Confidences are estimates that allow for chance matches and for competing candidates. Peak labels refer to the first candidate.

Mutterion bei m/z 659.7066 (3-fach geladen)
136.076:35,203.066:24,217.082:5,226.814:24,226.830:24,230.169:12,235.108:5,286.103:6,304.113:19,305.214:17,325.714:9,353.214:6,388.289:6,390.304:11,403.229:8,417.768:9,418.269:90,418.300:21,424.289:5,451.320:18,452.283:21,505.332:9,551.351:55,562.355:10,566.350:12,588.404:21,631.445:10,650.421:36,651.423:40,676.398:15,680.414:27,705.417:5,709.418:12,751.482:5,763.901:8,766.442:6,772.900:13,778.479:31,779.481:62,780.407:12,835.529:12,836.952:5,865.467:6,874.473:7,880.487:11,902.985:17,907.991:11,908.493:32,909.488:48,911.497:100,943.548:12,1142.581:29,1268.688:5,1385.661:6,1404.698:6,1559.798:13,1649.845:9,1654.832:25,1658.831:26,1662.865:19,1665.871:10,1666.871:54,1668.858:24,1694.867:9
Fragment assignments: cleaved tag (305.214), y3-NH3²⁺ (353.214), a1 (390.304), y4²⁺ (418.269), b1 (418.300), y1 (451.320), b2 (505.332), b3 (562.355), y2 (566.350), y3-NH3 (705.417), b4 (709.418), b11²⁺ (763.901), b5 (766.442), y11²⁺ (780.407), y4 (835.529), b6 (880.487), b8 (1142.581), y8 (1268.688), y11 (1559.798)
Assignment: (tmtpro)-LSGFGNFDLRDK(tmtpro)
Confidence: very strong
Lower-ranked matches: -
PTMs: a TMTpro tag on the N-terminus and a TMTpro tag on K12
Molecular formula: C77[13C]14H143N19[15N]4O25
Monoisotopic mass: 1976.0977 Da
Error: +0.2 ppm
Measured neutral mass: 1976.098 Da

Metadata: Protease for the digest: trypsin. Mass spectrometer used: Orbitrap Fusion Lumos.